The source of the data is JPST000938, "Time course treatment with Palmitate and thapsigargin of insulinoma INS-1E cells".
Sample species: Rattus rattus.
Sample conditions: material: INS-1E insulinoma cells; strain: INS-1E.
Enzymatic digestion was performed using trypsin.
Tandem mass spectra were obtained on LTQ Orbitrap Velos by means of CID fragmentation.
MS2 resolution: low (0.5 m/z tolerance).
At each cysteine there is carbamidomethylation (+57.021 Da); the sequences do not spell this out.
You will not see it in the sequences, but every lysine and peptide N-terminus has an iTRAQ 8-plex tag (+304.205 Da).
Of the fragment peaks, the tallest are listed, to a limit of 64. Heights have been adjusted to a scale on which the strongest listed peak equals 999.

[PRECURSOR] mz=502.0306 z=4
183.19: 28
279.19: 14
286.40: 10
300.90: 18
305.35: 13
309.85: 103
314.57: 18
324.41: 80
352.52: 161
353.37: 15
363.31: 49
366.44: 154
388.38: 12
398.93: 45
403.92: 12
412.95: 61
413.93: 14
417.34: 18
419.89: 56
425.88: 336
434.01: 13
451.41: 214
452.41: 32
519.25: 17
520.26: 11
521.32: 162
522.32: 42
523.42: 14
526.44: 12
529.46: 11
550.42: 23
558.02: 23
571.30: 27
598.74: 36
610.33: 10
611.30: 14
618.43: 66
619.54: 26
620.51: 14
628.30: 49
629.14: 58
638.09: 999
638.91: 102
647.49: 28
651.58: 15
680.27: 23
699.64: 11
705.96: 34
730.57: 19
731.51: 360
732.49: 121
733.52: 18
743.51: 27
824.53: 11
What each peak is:
  451.41 y1 +K
  550.42 y2 +V
  647.49 y3 +P
  324.41 y3 2+
  638.09 y9 2+
  521.32 b2 +SE
  618.43 b3 +P
  309.85 b3 2+
  731.51 b4 +I
  366.44 b4 2+
  452.41 y1 isotope
  522.32 b2 isotope
  619.54 b3 isotope
  732.49 b4 isotope
Best candidate: SEPIPETNEGPVK
How sure: secure, 99%
Mods: only the fixed ones | Elemental formula: C74[13C]14H145N21[15N]2O29 | Precursor mass error: -2.8 ppm | Share of listed intensity explained: 62% | Backbone bonds with an ion: 6 of 12 | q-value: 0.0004 | Source protein: Protein disulfide-isomerase A3 (Pdia3, P11598) | Position in protein: 367-379 | Precursor neutral mass: 2004.093 Da | Stretches of unproven order: S1-E2, P5-G10